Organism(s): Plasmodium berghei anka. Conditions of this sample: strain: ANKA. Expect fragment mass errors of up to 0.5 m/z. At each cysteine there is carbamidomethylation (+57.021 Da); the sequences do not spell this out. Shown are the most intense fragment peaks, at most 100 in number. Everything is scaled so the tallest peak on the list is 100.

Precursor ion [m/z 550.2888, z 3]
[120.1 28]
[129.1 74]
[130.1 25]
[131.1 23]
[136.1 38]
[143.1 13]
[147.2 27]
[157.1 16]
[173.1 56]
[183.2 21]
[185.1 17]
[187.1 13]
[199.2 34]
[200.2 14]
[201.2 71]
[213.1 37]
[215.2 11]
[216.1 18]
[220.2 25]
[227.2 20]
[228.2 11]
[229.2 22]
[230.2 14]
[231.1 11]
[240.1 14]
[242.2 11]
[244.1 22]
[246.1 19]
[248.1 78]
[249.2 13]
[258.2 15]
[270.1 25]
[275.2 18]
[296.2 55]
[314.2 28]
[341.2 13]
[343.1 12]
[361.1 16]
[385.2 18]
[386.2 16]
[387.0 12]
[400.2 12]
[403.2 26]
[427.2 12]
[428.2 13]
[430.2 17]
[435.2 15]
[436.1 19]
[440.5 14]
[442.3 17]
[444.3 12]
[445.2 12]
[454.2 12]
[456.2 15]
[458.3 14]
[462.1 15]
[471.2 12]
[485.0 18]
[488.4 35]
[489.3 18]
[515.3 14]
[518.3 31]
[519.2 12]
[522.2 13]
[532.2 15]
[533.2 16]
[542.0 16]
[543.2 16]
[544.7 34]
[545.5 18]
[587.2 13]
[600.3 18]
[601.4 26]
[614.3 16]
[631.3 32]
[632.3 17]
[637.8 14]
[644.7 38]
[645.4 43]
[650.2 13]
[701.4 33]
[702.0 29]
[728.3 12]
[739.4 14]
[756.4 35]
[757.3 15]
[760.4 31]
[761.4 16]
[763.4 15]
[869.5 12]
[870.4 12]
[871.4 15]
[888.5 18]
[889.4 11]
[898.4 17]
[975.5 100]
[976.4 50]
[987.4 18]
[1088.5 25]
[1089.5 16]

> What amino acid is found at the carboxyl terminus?
K, lysine.

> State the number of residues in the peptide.
Number of residues: 14.

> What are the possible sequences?
SCLSLISQELDQKK 99%

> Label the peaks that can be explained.
129.1 y_1-18, 147.2 y_1, 248.1 b_2, 258.2 y_2-17, 275.2 y_2, 343.1 b_3-18, 361.1 b_3, 385.2 y_3-18, 403.2 y_3, 445.2 b_8^2+ or y_7^2+, 488.4 y_8^2+, 518.3 y_4, 519.2 y_4 M+1, 543.2 b_5-18, 601.4 y_10^2+, 614.3 y_5-17, 631.3 y_5, 632.3 y_5 M+1, 644.7 y_11^2+, 701.4 y_12^2+, 760.4 y_6, 888.5 y_7, 975.5 y_8, 976.4 y_8 M+1, 1088.5 y_9, 1089.5 y_9 M+1

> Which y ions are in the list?
y1, y2, y3, y4, y5, y6, y7, y8, y9, y10, y11 and y12.